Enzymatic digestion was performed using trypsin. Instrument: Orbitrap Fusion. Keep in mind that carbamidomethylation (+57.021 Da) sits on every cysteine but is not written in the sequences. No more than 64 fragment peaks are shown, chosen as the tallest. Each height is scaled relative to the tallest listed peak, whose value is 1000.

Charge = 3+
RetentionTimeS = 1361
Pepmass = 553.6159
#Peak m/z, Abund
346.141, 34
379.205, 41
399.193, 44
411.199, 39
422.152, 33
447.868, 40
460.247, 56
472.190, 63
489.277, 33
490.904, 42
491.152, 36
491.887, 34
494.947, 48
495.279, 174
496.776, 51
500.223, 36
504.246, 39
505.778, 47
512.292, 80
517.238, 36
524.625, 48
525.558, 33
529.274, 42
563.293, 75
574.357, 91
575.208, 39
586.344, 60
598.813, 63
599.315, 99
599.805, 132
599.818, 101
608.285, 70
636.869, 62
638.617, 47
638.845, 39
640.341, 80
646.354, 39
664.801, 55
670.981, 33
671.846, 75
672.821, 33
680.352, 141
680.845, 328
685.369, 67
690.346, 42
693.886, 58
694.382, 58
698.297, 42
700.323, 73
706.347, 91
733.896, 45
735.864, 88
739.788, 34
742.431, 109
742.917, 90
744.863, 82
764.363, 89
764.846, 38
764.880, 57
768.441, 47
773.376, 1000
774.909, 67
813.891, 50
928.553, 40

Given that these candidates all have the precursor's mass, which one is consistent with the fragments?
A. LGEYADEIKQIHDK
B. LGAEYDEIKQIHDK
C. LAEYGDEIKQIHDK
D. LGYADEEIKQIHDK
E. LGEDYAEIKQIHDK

Pick A, LGEYADEIKQIHDK.

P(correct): 0.99
Annotated peaks:
| m/z | ion |
|---|---|
| 399.19 | y3 |
| 512.29 | y4 |
| 640.34 | y5 |
| 768.44 | y6 |
| 505.78 | y8^2 |
| 563.29 | y9^2 |
| 598.81 | y10^2 |
| 680.35 | y11^2 |
| 744.86 | y12^2 |
| 773.38 | y13^2 |
| 496.78 | y8-18^2 |
| 671.85 | y11-17^2 |
| 735.86 | y12-18^2 |
| 764.36 | y13-18^2 |
| 764.88 | y13-17^2 |
| 690.35 | b12-18^2 |
| 379.21 | internal QIH |